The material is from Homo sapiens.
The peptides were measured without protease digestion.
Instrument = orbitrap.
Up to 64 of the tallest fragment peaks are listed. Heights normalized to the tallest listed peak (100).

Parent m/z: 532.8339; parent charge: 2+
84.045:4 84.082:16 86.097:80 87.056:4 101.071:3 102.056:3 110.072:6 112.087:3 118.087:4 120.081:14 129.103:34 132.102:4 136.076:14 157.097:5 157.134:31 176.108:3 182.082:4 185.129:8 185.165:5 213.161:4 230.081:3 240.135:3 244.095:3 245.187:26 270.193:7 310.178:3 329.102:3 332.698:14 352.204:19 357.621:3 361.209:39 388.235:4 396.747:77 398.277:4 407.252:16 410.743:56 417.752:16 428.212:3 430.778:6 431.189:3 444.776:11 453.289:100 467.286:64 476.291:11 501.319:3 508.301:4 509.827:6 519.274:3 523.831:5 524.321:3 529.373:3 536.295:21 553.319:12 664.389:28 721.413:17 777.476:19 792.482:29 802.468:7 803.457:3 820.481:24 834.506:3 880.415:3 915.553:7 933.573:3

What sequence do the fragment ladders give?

The precursor at m/z 532.8339 with charge 2+ has a neutral mass of 1063.653 Da.

The y series goes from the C-terminus, and its starting value is water plus a proton (19.018):
y1 132.102: +113.084 = L/I
y2 245.187: +113.085 = L/I
y? 529.373: +284.186 = a gap that could be K + R
Difference between MH+ and the last y ion: 535.29 = a stretch of undetermined residues

Beginning at a proton (1.007), read the b ions from the N-terminus:
b2 270.193: +269.186 = a gap that could be L/I + R
b3 407.252: +137.059 = H
b4 536.295: +129.043 = E
b5 664.389: +128.094 = K
b6 721.413: +57.024 = G
b7 820.481: +99.068 = V
b8 933.573: +113.092 = L/I
What remains between the final b ion and the whole peptide (MH+, less water)? 113.08 = L/I

Together the steps give <gap 269.186>HEKGVLL, with each open stretch written as its mass. Each L may be isoleucine.

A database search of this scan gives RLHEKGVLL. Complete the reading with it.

RL weighs 269.185, for the gap of 269.186.
The peptide's calculated mass is 1063.650 Da.

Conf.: 0.99
Identified fragments:
y1 132.102
y2 245.187
y5 529.373
b2 270.193
b3 407.252
b4 536.295
b5 664.389
b5 2+ 332.698
b6 721.413
b6 2+ 361.209
b7 820.481
b7 2+ 410.743
b8 933.573
b8 2+ 467.286
b4-NH3 519.274
b6-H2O 2+ 352.204
b7-H2O 802.468
b7-NH3 803.457
b8-H2O 915.553
a4 508.301
a7 792.482
parent-H2O 2+ 523.831
parent-NH3 2+ 524.321
internal GV-CO 129.103
internal GV 157.097
internal VL-CO 185.165
internal VL 213.161
internal KGVL 398.277
imm E-H2O 84.045
imm K-NH3 84.082
imm L/I 86.097
imm E 102.056
imm H 110.072
imm R-NH3 112.087